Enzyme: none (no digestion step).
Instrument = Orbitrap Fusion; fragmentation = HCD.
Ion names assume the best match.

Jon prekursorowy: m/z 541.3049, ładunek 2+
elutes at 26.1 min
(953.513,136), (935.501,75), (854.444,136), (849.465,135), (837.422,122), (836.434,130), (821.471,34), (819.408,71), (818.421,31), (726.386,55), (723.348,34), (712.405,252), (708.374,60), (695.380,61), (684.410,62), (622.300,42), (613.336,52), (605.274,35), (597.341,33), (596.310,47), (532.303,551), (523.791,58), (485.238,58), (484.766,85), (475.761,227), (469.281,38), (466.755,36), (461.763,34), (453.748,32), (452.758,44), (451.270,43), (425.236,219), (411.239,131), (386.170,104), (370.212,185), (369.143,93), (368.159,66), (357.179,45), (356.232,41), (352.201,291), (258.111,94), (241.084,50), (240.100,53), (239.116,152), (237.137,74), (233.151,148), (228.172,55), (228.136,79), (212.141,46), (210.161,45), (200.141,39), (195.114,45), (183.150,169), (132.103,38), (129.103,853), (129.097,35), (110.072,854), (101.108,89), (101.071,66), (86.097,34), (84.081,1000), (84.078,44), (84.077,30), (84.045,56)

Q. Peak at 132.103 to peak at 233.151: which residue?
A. The interval measures 101.048 and matches threonine (T), residue mass 101.048.

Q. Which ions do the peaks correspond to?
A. 84.05 = immonium E-H2O; 84.08 = immonium K-NH3; 86.10 = immonium L/I; 101.07 = immonium Q; 101.11 = a1; 110.07 = immonium H; 132.10 = y1; 200.14 = int VQ-CO; 210.16 = b2-H2O; 228.14 = int VQ; 228.17 = b2; 233.15 = y2; 237.14 = int VH; 239.12 = int HT; 240.10 = int QE-H2O; 258.11 = int QE; 352.20 = y3-H2O; 356.23 = b3; 357.18 = int VQE; 368.16 = int QEQ-H2O; 370.21 = y3; 386.17 = int QEQ; 425.24 = b7²⁺; 451.27 = y4-H2O; 466.76 = b8-H2O²⁺; 469.28 = y4; 475.76 = b8²⁺; 485.24 = int VQEQ; 532.30 = prec-H2O²⁺; 596.31 = b5-NH3; 597.34 = y5; 613.34 = b5; 684.41 = a6; 695.38 = b6-NH3; 708.37 = y6-H2O; 712.41 = b6; 726.39 = y6; 821.47 = a7; 836.43 = y7-H2O; 837.42 = y7-NH3; 849.47 = b7; 854.44 = y7; 935.50 = y8-H2O; 953.51 = y8

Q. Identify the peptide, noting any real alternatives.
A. KVQEQVHTL (99%)

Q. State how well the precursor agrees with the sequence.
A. That is an error of +2.3 ppm, since the calculated m/z is 541.3037.

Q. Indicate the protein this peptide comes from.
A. Cytoskeleton-associated protein 4 (CKAP4, Q07065), residues 505 to 513.

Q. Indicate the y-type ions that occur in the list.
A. y1, y2, y3, y4, y5, y6, y7 and y8.